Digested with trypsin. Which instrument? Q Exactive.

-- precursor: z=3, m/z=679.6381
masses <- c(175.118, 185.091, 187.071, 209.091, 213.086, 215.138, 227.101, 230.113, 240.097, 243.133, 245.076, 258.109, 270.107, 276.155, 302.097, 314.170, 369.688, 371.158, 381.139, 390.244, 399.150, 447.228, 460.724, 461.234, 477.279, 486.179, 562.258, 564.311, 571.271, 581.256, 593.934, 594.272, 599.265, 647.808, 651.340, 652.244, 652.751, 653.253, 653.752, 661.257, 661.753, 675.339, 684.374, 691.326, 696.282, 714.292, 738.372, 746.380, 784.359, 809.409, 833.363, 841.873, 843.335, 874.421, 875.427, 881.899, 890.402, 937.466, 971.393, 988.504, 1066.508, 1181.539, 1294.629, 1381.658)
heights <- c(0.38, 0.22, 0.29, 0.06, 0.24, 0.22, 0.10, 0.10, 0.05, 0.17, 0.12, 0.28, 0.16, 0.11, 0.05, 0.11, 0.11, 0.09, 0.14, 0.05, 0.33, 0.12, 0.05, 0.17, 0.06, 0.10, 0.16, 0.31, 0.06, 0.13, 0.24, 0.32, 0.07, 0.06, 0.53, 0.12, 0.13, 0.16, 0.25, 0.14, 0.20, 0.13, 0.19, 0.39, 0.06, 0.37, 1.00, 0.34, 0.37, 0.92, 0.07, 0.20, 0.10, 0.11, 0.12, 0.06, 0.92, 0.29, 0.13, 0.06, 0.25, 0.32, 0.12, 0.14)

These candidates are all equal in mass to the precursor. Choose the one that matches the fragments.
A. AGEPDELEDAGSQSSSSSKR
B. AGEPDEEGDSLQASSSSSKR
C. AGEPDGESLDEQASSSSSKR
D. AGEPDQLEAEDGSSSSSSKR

It's C: AGEPDGESLDEQASSSSSKR. b and y ion matches: 11 for A, 13 for B, 20 for C and 12 for D.

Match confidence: very high
Peak annotations:
y1 175.118
int. PD-CO 185.091
int. GE 187.071
int. EP-H2O 209.091
int. PD 213.086
int. EP 227.101
a3 230.113
b3-H2O 240.097
int. DE 245.076
b3 258.109
int. PDG 270.107
int. DGE 302.097
y7^2+ 369.688
y3 390.244
int. GEPD 399.150
y9-NH3^2+ 460.724
y4 477.279
int. PDGES 486.179
y5 564.311
y17^3+ 593.934
y17^3+ iso1 594.272
int. PDGESL 599.265
y12^2+ 647.808
y6 651.340
y13^2+ 691.326
y7 738.372
y15^2+ 784.359
y8 809.409
y16-NH3^2+ 833.363
y16^2+ 841.873
y17-NH3^2+ 881.899
y17^2+ 890.402
y9 937.466
b10 971.393
y10 1066.508
y11 1181.539
y12 1294.629
y13 1381.658